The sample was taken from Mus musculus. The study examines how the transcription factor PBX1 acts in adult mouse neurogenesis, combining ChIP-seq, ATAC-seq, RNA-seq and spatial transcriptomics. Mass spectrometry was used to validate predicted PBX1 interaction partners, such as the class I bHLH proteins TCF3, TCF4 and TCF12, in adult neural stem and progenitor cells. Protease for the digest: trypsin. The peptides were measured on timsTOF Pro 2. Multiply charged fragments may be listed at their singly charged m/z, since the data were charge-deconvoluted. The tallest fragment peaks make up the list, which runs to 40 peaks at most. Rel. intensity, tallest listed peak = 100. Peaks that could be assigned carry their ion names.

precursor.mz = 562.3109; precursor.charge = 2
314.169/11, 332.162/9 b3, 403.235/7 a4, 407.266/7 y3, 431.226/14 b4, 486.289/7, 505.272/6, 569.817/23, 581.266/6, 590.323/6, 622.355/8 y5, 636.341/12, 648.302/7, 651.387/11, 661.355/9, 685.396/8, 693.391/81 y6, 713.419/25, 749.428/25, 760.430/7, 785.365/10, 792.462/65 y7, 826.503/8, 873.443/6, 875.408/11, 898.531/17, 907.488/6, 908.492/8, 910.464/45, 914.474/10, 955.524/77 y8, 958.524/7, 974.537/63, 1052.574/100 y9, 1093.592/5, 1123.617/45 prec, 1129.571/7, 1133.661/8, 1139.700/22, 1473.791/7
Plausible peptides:
  APYVANTFLK, 99%
Modified residues: none; Intensity explained: 51%; Bonds covered: 6 of 9; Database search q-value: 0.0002; From protein: Helicase POLQ-like (Helq, Q2VPA6); Location: 647-656; Taxon: Mus musculus; Observed mass: 1122.607 Da; Order not shown by the fragments: N6-T7, F8-K10